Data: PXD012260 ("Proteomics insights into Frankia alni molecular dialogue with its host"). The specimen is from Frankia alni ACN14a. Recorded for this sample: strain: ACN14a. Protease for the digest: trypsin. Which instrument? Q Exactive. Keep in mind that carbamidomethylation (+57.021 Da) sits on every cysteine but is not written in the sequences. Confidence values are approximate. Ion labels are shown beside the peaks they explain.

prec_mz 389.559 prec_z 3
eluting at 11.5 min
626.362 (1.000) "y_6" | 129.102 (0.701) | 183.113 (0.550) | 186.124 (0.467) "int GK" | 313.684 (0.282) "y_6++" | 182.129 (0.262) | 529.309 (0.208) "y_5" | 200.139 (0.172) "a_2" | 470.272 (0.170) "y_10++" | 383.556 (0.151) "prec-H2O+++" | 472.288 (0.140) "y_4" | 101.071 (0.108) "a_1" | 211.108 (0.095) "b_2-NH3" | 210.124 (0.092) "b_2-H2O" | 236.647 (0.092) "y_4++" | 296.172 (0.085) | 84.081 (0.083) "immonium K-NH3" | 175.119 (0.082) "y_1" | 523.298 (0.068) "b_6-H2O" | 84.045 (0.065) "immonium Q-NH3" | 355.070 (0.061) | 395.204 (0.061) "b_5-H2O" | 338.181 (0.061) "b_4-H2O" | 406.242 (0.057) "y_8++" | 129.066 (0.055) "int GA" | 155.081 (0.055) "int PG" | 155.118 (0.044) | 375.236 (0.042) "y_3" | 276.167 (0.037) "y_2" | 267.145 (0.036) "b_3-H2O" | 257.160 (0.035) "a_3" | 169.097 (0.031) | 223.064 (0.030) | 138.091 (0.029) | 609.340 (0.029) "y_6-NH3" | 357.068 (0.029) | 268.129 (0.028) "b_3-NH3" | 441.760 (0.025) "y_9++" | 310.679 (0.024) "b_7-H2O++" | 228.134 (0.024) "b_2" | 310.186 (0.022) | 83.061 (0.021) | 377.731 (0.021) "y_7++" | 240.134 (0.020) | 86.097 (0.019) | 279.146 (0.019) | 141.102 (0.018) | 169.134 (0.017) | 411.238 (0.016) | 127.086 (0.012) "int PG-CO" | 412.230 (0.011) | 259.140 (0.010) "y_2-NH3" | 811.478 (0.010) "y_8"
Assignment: QVGAGKPGPVTR
Chance of being right: 0.99
Mods: none
Explained intensity: 66%
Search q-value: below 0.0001
Protein: Branched-chain-amino-acid aminotransferase (ilvE, Q0RDJ5)
Position in protein: 261-272
Species: Frankia alni
Neutral mass: 1165.655 Da
Order not fixed by the main ion series: Q1-V2